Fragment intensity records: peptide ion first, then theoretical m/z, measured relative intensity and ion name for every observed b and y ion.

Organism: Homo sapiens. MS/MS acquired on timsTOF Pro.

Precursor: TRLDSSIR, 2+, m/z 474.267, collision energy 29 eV
371.240	61	b3
375.235	100	y3
462.267	83	y4
486.267	68	b4
573.299	51	b5
577.294	80	y5
660.331	77	b6
690.378	30	y6
773.415	27	b7

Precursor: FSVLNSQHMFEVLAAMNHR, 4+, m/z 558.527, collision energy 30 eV
235.108	61	b2
279.134	40	y4 2+
312.178	92	y2
314.653	53	y5 2+
334.176	25	b3
350.171	36	y6 2+
406.713	47	y7 2+
426.221	50	y3
447.260	36	b4
457.230	38	b8 2+
522.750	63	b9 2+
557.261	57	y4
594.303	69	y10 2+
596.284	24	b10 2+
628.298	100	y5
660.806	43	b11 2+
699.336	87	y6
812.420	38	y7
835.898	28	y14 2+
892.920	30	y15 2+
911.488	16	y8
913.453	15	b8
949.462	19	y16 2+
1040.531	26	y9
1044.493	18	b9
1187.599	6	y10

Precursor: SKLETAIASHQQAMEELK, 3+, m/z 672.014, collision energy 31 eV
216.134	49	b2
260.197	77	y2
329.218	62	b3
389.239	63	y3
458.261	14	b4
557.271	28	y9 2+
559.309	29	b5
583.812	40	b11 2+
630.346	36	b6
636.306	56	y11 2+
647.841	100	b12 2+
649.323	76	y5
683.360	47	b13 2+
692.848	58	y12 2+
720.360	56	y6
728.367	77	y13 2+
778.891	74	y14 2+
843.412	37	y15 2+
848.418	67	y7
899.954	91	y16 2+
976.477	29	y8
1200.568	14	y10

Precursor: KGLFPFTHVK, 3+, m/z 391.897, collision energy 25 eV
246.181	26	y2
299.208	31	b3
364.708	53	y6 2+
383.240	51	y3
446.276	100	b4
484.288	55	y4
543.329	30	b5
631.356	43	y5
690.397	21	b6
728.409	37	y6
791.445	8	b7

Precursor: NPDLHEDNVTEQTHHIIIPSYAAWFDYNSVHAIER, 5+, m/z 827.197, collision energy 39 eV
304.162	20	y2
327.130	34	b3
411.175	8	b7 2+
417.246	33	y3
440.214	28	b4
463.246	40	y8 2+
488.283	31	y4
517.731	12	b9 2+
544.778	73	y9 2+
577.273	50	b5
602.291	71	y10 2+
625.342	35	y5
632.776	24	b11 2+
675.826	100	y11 2+
696.805	28	b12 2+
706.315	22	b6
724.410	12	y6
768.865	47	y12 2+
804.384	22	y13 2+
811.442	12	y7
815.858	24	b14 2+
821.342	37	b7
839.902	38	y14 2+
884.388	5	b15 2+
925.485	21	y8
935.385	5	b8
940.930	19	b16 2+
964.950	11	y16 2+
997.472	32	b17 2+
1013.476	59	y17 2+
1054.014	41	b18 2+
1088.548	18	y9
1203.575	32	y10
1263.106	30	b22 2+
1298.625	20	b23 2+

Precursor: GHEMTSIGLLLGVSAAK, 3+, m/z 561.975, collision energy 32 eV
218.150	51	y2
289.187	72	y3
463.724	100	b9 2+
520.266	19	b10 2+
615.377	8	y13 2+
645.393	80	y7
698.369	61	b14 2+
733.887	93	b15 2+
758.477	45	y8
926.440	28	b9

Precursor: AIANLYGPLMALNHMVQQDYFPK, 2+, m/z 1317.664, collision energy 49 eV
244.166	36	y2
391.234	40	y3
554.297	44	y4
669.324	100	y5
703.377	98	b7
797.383	62	y6
925.441	42	y7
1024.510	20	y8

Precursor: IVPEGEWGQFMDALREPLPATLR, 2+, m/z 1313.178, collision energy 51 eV
389.251	14	y3
557.341	100	y5
670.425	14	y6
767.477	67	y7
1351.769	59	y12
1389.614	44	b12

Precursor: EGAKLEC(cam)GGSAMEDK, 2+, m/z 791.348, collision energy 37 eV
262.140	23	y2
386.203	43	b4
391.182	47	y3
499.287	100	b5
522.223	57	y4
628.330	97	b6
737.313	25	y7
788.361	63	b7
794.335	30	y8
954.366	10	y9
989.436	37	b10
1060.473	43	b11
1083.408	34	y10
1191.513	11	b12
1196.492	42	y11

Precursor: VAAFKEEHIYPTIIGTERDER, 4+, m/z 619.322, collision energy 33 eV
304.162	72	y2
419.188	18	y3
456.732	22	b8 2+
488.246	13	y8 2+
513.274	22	b9 2+
594.806	23	b10 2+
595.312	27	y10 2+
643.332	9	b11 2+
643.839	100	y11 2+
646.356	3	b6
725.370	36	y12 2+
775.398	3	b7
781.912	35	y13 2+
835.451	9	b15 2+
850.442	4	y14 2+
912.457	16	b8
914.963	26	y15 2+
979.484	21	y16 2+
1043.532	19	y17 2+
1088.569	13	y9
1188.605	9	b10
1189.617	3	y10

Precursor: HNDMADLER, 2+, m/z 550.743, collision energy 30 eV
252.109	27	b2
304.162	6	y2
367.136	54	b3
417.246	33	y3
498.177	23	b4
532.273	20	y4
569.214	13	b5
603.310	41	y5
684.241	32	b6
734.350	27	y6
797.325	18	b7
849.377	100	y7
926.367	5	b8
963.420	31	y8